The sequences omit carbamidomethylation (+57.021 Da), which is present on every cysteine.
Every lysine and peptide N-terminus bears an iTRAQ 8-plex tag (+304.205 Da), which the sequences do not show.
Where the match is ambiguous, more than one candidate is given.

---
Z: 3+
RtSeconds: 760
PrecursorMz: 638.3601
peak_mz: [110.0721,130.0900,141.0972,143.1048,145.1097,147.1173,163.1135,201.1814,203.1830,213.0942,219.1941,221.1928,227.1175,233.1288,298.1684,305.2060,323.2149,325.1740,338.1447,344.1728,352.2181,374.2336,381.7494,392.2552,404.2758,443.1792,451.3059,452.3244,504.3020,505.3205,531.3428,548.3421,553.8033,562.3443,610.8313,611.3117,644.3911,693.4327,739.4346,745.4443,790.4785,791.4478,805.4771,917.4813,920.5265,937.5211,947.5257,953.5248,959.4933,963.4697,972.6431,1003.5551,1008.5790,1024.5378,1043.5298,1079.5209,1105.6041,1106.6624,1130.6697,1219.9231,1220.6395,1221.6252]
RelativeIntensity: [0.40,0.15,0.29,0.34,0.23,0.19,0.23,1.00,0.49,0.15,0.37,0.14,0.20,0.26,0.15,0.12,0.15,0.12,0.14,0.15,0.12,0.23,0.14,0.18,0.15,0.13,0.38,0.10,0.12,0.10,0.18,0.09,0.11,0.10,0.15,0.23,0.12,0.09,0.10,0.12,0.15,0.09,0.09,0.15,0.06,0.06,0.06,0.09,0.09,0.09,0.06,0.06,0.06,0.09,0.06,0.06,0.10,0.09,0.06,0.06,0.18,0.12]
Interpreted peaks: {"693.4327": "y3 +LEK", "1024.5378": "y6 +TDD", "548.3421": "b2 +SR", "790.4785": "b4 +LE", "1105.6041": "b7 +VTD", "1220.6395": "b8 +D", "610.8313": "b8^2+", "562.3443": "y2-18", "791.4478": "y4-17", "553.8033": "y7-17^2+", "644.3911": "b3-17"}
ID: SRLEVTDDLEK (90%)
Modifications: only the fixed ones; Calculated mass: 1912.0727 Da; Precursor error: -7.4 ppm; Matched intensity: 12%; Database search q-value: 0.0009; Protein: Protein phosphatase 1A (Ppm1a, P20650); Protein's organism: Rattus norvegicus; Observed mass: 1912.058 Da; Order taken from the database: S1-R2, L3-E4, T6-D7, L9-K11

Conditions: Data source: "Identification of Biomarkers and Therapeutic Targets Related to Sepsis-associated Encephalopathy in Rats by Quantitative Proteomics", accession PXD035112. The biological source of the sample is Rattus norvegicus. Sample details: strain: Sprague-Dawley; material: whole brain tissue; time: 24 h after surgery; mixed groups: cecal ligation and puncture sepsis and sham surgery. Digestion was done with trypsin. The instrument in this experiment was TripleTOF 5600.